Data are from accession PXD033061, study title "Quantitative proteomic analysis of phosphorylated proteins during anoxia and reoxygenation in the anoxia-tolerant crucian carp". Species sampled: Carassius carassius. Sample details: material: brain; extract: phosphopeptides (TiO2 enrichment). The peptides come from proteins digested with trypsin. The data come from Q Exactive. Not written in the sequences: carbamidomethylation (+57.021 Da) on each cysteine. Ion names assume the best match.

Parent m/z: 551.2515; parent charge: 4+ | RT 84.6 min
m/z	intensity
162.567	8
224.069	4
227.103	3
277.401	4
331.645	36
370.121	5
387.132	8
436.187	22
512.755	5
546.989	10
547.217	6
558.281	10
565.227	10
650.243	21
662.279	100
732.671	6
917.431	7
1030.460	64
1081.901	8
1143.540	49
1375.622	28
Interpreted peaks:
- y3 +CEK, 436.187
- y4 +E, 565.227
- y5 +P, 662.279
- y5^2, 331.645
- b9, 1030.460
- b10 +L, 1143.540
- y4-18, 547.217
- b12-18, 1375.622
- parent-17^4, 546.989
- int. PE, 227.103
- int. PEC, 387.132
Top hit: DSDKSVHFNLYSFPECEK, 0.90
Mods: only the fixed ones
Theoretical neutral mass: 2200.9735 Da
Error: +1.5 ppm
Cleavages seen: 5 of 17
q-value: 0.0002
From protein: LOW QUALITY PROTEIN: microtubule-associated protein 1A-like (LOC113106275, A0A6P6PRR7)
Protein positions: 1444-1461